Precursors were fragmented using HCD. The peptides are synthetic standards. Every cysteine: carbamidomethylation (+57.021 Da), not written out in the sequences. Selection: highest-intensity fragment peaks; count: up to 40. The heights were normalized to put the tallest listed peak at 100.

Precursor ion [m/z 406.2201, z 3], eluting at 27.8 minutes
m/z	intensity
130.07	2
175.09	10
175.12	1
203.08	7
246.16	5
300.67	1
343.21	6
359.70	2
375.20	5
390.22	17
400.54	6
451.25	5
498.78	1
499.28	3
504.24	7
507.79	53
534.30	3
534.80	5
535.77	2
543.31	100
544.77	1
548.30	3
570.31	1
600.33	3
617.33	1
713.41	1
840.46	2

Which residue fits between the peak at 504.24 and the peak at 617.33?
The step is 113.09; leucine or isoleucine (L/I) has residue mass 113.08 and matches it.

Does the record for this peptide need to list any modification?
Negative.

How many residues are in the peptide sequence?
A total of 10 residues.

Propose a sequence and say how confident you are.
1) MALRQLEEAR - high, 99%

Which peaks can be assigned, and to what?
175.12 y1, 246.16 y2, 375.20 y3, 504.24 y4, 617.33 y5, 451.25 y7++, 507.79 y8++, 543.31 y9++, 203.08 b2, 600.33 b5, 300.67 b5++, 713.41 b6, 498.78 y8-H2O++, 499.28 y8-NH3++, 534.30 y9-H2O++, 534.80 y9-NH3++, 175.09 a2, 400.54 prec-NH3+++

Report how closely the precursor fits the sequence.
The error is -0.8 ppm, given a calculated m/z of 406.2204.

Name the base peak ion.
The ion at m/z 543.31 is y9++, corresponding to the last 9 residues (ALRQLEEAR), charge 2+.